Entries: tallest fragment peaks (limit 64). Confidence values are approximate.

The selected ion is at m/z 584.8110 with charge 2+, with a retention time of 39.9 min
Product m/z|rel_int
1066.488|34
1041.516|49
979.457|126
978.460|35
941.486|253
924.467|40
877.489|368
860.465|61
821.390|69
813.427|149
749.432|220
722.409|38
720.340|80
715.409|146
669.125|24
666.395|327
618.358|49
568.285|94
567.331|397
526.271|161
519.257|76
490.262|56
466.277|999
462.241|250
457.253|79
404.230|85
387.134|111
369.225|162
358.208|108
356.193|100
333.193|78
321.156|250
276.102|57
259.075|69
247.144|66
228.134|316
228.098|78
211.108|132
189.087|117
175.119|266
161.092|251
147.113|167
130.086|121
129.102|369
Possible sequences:
1) VQQM(ox)VTPPPR 99%
Modifications: oxidation on M4
Chemical formula: C50H85N15O15S
Mass error: +0.4 ppm
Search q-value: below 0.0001
Protein: Coiled-coil domain-containing protein 8 (CCDC8, Q9H0W5)
Location: 82-91
Protein's organism: Homo sapiens
Neutral mass: 1167.607 Da
Fragment ions: 175.119 = y1 | 211.108 = b2-NH3 | 228.134 = b2 | 276.102 = int(QM(ox)) | 356.193 = b3 | 369.225 = y3 | 462.241 = y8-H2O++ | 466.277 = y4 | 526.271 = y9-H2O++ | 567.331 = y5 | 666.395 = y6 | 749.432 = y7-CH4SO | 813.427 = y7 | 877.489 = y8-CH4SO | 924.467 = y8-NH3 | 941.486 = y8

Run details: Species: Homo sapiens. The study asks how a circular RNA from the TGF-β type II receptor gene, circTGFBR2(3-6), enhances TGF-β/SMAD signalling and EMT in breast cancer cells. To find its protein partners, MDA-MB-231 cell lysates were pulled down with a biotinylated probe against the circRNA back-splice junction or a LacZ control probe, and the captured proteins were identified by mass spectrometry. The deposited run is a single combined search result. Conditions of this sample: strain: MDA-MB-231; material: cell lysate; extract: RNA pull-down with biotinylated antisense probe, on-bead tryptic digest. Digestion: trypsin. Instrument: Orbitrap Exploris 480 (fragmentation by HCD).